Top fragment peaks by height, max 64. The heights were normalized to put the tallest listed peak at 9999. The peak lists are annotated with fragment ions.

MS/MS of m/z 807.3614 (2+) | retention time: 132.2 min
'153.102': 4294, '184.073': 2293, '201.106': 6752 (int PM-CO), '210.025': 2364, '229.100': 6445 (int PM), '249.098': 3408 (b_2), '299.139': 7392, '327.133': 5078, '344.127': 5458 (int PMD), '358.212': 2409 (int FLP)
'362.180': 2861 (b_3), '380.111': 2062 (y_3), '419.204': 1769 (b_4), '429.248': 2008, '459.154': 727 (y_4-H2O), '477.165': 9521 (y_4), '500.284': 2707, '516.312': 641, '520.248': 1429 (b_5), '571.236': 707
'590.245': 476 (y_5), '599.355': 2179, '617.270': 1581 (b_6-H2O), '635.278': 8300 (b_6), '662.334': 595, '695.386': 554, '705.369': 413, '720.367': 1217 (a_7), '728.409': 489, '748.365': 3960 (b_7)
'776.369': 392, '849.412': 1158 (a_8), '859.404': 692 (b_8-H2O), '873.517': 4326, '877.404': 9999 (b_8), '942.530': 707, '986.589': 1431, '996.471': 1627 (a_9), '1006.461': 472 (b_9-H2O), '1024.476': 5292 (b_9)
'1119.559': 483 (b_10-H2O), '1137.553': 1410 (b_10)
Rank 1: (-17.03)-QHLGTDLEFLPMDD
Confidence: high
Modifications: cyclisation to pyroglutamate on the N-terminus; Error: +0.2 ppm; Share of listed intensity explained: 67%; Measured neutral mass: 1612.708 Da; Residues the ladder does not order: Q1-H2, M12-D14

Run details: Species of origin: Salmo salar. Proteolysis was carried out with trypsin. Note that the instrument was Q Exactive.